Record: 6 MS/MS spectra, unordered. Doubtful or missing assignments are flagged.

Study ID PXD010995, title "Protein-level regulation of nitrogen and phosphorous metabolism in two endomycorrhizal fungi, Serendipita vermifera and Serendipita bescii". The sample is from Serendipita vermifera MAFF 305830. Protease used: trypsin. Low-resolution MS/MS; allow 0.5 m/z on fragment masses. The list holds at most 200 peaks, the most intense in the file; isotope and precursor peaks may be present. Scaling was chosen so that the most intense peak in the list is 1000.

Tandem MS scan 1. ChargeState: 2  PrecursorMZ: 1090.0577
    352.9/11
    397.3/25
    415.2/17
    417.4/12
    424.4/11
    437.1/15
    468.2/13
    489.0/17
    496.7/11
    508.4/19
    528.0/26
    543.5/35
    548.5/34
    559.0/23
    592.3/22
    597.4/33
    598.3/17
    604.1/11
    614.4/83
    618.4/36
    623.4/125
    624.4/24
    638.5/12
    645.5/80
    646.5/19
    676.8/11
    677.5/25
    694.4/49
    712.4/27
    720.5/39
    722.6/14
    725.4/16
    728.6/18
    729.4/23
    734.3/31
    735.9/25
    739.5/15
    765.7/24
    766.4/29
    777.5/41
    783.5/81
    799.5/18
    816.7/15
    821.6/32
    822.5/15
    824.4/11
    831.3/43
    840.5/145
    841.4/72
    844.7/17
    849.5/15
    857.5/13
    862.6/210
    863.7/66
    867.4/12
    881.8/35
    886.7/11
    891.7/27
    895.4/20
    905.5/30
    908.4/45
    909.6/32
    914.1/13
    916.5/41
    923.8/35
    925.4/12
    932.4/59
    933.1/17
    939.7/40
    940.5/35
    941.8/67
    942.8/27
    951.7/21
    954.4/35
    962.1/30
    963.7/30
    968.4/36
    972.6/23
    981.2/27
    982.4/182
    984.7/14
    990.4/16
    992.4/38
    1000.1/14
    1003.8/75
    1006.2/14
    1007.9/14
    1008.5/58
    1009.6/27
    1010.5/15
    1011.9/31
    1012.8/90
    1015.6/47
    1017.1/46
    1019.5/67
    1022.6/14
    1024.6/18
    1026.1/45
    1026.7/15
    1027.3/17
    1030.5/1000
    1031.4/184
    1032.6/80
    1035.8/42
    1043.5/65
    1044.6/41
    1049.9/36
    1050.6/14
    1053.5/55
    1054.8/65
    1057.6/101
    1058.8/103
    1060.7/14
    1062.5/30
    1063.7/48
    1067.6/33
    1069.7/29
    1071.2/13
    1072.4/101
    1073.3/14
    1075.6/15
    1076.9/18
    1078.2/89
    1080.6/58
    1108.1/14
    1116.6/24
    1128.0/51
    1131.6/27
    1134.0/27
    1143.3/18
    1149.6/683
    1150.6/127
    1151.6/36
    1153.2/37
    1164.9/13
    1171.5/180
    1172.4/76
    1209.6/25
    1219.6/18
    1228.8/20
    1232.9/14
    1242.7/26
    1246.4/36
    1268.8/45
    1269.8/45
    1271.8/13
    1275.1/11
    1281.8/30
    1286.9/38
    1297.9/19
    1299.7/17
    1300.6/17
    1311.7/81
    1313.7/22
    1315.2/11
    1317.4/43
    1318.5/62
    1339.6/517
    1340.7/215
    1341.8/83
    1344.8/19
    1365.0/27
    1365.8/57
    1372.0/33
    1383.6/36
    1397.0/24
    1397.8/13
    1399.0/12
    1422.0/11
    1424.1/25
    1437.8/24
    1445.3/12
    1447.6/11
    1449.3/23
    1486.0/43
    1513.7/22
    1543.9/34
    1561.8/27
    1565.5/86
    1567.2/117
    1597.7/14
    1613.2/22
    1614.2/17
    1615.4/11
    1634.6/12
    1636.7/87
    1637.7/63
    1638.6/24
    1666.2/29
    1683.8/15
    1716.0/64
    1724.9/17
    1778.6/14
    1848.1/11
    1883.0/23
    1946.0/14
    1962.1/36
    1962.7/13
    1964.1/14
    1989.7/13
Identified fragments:
y5	543.5
y6	614.4
y8	840.5
y9	939.7
y11	1149.6
y19	1883.0
b8	623.4
b9	694.4
b12	1030.5
b15	1339.6
b17	1565.5
b18	1636.7
b21	1962.1
y6-17	597.4
y11-18	1131.6
a15	1311.7
b8 isotope	624.4
y8 isotope	841.4
b12 isotope	1031.4
y11 isotope	1150.6
b15 isotope	1340.7
b18 isotope	1637.7
Peptide: AGPAPTAGAAQDPLVPEAPIDAK, carrying a sodium ion in place of a proton (+21.982 Da) at an undetermined site 90%
From protein: Carbohydrate-binding module family 48 protein (M408DRAFT_129432, A0A0C3A7M0) | Residues: 148-170 | Protein's organism: Serendipita vermifera | Observed mass: 2178.101 Da

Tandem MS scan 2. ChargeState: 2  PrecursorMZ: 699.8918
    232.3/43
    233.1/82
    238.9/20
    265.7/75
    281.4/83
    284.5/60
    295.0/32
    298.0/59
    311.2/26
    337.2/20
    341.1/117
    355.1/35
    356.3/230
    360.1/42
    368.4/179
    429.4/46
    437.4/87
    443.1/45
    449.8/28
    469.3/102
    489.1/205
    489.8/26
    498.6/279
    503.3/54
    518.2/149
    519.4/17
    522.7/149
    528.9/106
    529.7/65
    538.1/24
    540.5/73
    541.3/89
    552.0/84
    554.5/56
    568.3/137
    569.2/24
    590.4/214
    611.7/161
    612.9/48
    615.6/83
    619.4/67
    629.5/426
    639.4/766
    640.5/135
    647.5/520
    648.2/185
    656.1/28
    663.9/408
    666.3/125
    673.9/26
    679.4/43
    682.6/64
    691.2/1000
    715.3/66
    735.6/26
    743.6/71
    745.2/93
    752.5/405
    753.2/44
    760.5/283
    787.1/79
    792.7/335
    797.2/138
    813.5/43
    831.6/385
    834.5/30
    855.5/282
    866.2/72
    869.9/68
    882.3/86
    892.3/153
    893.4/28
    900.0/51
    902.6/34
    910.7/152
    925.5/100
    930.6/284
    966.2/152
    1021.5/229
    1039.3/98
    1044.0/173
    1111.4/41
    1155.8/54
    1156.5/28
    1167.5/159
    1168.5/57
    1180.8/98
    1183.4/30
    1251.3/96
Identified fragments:
y2	232.3
y3	360.1
y4	489.1
y5	590.4
y6	647.5
y7	760.5
y8	831.6
y9	930.6
y10^2+	522.7
b3	356.3
b4	469.3
b5	568.3
b6	639.4
b7	752.5
b9	910.7
b11	1167.5
y7-17	743.6
y8-18	813.5
b7-17	735.6
a5	540.5
p-18^2+	691.2
b5 isotope	569.2
b6 isotope	640.5
b11 isotope	1168.5
Peptide: (cam)-ALNIVALGTEQGR 75%
Observed mass: 1397.769 Da

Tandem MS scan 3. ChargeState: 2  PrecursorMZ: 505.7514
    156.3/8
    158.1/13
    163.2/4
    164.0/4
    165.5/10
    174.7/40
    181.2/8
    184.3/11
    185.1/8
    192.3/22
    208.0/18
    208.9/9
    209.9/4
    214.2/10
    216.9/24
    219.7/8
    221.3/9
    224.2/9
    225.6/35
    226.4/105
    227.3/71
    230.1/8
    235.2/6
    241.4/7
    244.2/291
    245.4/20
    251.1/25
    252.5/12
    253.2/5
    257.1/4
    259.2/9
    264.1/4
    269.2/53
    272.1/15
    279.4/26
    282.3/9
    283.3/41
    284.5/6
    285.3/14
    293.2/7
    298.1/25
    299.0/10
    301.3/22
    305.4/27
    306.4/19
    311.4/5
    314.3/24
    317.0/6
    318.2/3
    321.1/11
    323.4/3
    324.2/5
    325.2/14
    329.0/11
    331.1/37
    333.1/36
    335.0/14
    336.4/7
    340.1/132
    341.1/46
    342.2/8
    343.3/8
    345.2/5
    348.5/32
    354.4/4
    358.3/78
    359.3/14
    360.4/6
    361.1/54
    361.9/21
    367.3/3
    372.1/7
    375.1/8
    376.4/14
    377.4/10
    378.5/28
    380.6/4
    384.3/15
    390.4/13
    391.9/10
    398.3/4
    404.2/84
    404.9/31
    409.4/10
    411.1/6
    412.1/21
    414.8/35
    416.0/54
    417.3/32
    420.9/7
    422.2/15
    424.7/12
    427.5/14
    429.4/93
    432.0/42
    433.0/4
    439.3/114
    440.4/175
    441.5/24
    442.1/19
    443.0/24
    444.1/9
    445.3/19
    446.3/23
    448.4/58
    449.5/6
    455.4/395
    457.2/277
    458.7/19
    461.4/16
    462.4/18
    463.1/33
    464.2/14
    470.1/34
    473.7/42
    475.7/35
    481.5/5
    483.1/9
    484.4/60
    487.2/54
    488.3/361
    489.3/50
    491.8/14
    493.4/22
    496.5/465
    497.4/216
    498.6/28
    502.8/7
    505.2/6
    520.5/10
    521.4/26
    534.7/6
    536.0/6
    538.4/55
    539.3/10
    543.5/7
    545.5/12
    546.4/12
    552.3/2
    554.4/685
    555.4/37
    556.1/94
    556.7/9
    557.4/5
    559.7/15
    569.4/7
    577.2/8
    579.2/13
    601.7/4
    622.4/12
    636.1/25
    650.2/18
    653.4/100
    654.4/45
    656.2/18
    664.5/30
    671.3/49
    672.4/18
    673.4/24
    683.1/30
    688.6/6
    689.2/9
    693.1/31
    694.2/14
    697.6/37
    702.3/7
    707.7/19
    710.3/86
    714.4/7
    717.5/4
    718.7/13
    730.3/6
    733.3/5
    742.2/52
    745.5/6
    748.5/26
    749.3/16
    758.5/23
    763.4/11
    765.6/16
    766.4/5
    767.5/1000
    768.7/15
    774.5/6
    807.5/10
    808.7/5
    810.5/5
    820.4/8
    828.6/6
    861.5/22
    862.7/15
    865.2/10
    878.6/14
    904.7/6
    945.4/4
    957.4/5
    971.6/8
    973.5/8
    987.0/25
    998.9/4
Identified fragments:
y2	269.2
y4	455.4
y5	554.4
y6	653.4
y7	710.3
y8	767.5
b2	244.2
b3	301.3
b4	358.3
b5	457.2
b6	556.1
b7	671.3
b6-18	538.4
b9-18	861.5
y3 or b4-18	340.1
b5-18 or y9-18^2+	439.3
b5-17 or b9^2+	440.4
p-18^2+	496.5
b4 isotope	359.3
b6-18 isotope	539.3
y5 isotope	555.4
b7 isotope	672.4
y8 isotope	768.7
b9-18 isotope	862.7
Peptide: DQGGVVDAHL 99%
Precursor mass error: +5.3 ppm | Matched intensity: 53% | From protein: GMC oxidoreductase (M408DRAFT_23834, A0A0C3B8J7) | Residues: 570-579 | Protein's organism: Serendipita vermifera | Observed mass: 1009.488 Da

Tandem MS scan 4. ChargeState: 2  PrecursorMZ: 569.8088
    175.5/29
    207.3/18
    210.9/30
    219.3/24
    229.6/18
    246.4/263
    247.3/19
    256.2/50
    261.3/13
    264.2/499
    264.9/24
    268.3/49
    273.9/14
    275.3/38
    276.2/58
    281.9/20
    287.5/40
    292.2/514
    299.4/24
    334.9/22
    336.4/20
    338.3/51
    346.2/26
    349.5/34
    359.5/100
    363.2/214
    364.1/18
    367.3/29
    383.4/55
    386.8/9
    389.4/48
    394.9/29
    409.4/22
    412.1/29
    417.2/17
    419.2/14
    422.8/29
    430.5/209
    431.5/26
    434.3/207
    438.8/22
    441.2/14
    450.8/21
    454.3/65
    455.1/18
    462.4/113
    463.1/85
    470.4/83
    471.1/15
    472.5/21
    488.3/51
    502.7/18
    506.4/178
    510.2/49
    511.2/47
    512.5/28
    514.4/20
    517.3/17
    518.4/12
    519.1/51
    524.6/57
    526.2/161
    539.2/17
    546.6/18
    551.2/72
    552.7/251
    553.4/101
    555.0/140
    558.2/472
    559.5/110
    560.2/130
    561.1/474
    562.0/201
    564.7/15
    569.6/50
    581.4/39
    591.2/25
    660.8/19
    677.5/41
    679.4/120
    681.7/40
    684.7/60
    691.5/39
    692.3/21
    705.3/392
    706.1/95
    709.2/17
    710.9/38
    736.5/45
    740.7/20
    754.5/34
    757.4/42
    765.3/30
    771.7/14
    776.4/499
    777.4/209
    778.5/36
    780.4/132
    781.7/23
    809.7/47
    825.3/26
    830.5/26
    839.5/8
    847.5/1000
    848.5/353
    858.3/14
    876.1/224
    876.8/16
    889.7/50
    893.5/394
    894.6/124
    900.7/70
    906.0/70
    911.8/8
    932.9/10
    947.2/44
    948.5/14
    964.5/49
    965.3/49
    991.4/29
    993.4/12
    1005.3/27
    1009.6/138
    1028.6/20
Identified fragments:
y2	246.4
y3	359.5
y4	430.5
y5	558.2
y6	705.3
y7	776.4
y8	847.5
b2	292.2
b3	363.2
b4	434.3
b5	581.4
b7	780.4
b8	893.5
b9	964.5
y8-17	830.5
a2	264.2
a5	553.4
p-18^2+	561.1
b3 isotope	364.1
y4 isotope	431.5
y6 isotope	706.1
y7 isotope	777.4
y8 isotope	848.5
b8 isotope	894.6
Peptide: (cam)-SFAAFQALAR 25%
Observed mass: 1137.603 Da

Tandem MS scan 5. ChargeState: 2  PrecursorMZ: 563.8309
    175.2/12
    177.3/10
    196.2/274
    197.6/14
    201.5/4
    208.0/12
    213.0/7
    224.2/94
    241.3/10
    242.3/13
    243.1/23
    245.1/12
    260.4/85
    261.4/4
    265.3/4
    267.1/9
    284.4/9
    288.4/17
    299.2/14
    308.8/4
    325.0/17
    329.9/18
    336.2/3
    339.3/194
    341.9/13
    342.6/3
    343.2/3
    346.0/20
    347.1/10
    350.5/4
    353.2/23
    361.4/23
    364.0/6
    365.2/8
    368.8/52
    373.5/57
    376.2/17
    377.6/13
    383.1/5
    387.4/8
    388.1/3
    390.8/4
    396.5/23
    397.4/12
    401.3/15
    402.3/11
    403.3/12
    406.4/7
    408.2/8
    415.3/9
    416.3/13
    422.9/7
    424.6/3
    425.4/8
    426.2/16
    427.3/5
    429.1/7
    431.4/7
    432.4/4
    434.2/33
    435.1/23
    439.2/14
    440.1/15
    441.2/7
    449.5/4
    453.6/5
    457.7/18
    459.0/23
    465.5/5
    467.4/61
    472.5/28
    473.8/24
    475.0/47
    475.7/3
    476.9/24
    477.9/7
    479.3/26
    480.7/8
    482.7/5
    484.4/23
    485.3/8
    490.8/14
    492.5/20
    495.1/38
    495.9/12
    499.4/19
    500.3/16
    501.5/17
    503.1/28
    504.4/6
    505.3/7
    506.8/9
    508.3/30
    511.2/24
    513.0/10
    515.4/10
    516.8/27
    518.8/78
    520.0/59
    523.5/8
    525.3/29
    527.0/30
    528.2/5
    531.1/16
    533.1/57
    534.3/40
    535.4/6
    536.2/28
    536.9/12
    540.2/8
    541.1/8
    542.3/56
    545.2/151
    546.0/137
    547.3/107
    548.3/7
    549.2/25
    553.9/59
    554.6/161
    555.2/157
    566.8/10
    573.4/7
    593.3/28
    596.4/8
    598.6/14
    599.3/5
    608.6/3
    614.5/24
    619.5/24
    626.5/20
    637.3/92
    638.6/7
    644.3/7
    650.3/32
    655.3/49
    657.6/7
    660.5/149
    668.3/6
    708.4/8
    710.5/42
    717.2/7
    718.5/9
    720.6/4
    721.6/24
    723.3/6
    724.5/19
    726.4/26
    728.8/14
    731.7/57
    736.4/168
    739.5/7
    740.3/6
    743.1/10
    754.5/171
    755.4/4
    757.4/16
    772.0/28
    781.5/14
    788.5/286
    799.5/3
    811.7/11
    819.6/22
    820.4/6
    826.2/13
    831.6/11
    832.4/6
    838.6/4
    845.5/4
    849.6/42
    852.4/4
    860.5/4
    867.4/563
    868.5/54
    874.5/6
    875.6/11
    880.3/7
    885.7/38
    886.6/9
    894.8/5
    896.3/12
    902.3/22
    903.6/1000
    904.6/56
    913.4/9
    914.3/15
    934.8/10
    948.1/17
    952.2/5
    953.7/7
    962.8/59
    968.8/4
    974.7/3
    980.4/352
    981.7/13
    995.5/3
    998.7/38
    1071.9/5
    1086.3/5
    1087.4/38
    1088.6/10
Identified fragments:
y2	260.4
y3	373.5
y4	472.5
y6	660.5
y7	731.7
y8	788.5
y9	885.7
y10	998.7
b3	339.3
b4	396.5
b5	467.4
b7	655.3
b8	754.5
b9	867.4
b10	980.4
b2-18	224.2
b7-18	637.3
b8-18	736.4
b9-18	849.6
b10-18	962.8
p-18^2+	555.2
b8 isotope	755.4
y9 isotope	886.6
Peptide: QID(-h2o)GASTVLLK 60%
Observed mass: 1125.647 Da

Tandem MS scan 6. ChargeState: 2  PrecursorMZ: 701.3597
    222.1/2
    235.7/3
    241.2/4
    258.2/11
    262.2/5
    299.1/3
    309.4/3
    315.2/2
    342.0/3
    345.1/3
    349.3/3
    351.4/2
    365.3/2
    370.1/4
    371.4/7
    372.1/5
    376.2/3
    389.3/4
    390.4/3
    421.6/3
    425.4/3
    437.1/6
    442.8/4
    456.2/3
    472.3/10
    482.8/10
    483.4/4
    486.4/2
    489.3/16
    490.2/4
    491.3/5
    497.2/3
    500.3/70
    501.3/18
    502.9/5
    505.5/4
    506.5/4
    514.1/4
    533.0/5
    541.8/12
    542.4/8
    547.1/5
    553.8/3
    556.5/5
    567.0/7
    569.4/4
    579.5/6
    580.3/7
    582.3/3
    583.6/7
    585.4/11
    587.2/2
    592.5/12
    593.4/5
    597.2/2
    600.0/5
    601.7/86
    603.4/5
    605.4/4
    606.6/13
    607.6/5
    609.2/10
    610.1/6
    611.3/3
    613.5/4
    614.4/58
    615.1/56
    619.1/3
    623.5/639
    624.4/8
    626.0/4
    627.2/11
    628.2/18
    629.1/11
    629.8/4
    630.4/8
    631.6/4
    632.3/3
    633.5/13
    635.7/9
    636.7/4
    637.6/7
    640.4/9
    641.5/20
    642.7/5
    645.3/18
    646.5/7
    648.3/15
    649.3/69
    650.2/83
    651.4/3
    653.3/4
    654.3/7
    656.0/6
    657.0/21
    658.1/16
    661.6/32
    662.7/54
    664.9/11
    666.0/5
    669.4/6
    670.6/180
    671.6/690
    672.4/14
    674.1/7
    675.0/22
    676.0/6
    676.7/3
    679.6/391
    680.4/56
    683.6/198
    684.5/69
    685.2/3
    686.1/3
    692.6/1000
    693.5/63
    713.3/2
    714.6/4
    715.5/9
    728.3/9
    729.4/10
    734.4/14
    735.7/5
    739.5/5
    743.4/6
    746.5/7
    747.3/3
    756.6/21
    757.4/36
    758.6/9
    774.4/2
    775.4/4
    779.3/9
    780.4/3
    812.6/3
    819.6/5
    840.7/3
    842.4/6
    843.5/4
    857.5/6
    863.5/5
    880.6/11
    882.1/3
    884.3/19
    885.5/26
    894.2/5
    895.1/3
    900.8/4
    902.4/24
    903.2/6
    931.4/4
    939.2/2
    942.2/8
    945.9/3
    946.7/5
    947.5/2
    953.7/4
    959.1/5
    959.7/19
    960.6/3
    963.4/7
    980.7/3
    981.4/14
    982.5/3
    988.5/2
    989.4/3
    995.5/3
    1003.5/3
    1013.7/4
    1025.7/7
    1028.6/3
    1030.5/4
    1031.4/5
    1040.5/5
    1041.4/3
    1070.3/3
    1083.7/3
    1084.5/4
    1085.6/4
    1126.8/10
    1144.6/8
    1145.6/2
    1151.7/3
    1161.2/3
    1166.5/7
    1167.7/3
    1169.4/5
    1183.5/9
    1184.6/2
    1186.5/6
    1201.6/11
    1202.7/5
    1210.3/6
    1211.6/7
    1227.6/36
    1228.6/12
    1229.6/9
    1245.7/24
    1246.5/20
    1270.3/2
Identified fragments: no ion series assigned
Peptide: unidentified
Observed mass: 1400.705 Da